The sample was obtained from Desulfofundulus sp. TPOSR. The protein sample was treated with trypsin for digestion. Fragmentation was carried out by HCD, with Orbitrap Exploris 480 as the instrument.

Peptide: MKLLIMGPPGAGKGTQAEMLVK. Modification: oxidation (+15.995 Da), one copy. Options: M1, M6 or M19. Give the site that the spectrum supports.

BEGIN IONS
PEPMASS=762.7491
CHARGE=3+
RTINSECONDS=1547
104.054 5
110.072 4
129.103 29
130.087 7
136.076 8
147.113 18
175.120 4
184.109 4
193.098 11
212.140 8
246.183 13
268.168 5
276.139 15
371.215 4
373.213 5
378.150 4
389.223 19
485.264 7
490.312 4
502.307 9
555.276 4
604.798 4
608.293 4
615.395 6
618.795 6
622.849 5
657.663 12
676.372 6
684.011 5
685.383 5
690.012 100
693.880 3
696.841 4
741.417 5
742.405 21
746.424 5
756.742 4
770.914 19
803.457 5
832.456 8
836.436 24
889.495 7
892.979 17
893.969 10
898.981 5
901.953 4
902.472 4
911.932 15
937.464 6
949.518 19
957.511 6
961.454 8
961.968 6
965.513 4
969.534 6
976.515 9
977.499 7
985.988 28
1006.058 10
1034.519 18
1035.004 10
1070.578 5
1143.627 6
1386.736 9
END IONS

The modified site is M1, giving M(+15.99)KLLIMGPPGAGKGTQAEMLVK. M1 fits b3 at 389.223, y17²⁺ at 836.436 and y19²⁺ at 949.518; the alternative, M6, fails to. Putting the modification on M1 matches y15²⁺ at 742.405, y17²⁺ at 836.436 and y19²⁺ at 949.518; putting it on M19 does not.

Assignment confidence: strong
Marked peaks: y1 147.113, y2 246.183, y4 490.312, y9 976.515, y14 1386.736, y14²⁺ 693.880, y15²⁺ 742.405, y16²⁺ 770.914, y17²⁺ 836.436, y18²⁺ 892.979, y19²⁺ 949.518, y20²⁺ 1006.058, b2 276.139, b3 389.223, b4 502.307, b5 615.395, b6 746.424, b7 803.457, b18²⁺ 898.981, b21²⁺ 1070.578, y1-H2O 129.103, y1-NH3 130.087, y8-NH3 902.472, y11-H2O 1143.627, b2-CH4SO 212.140, b3-H2O 371.215, parent-CH4SO³⁺ 741.417, parent-H2O³⁺ 756.742, immonium M 104.054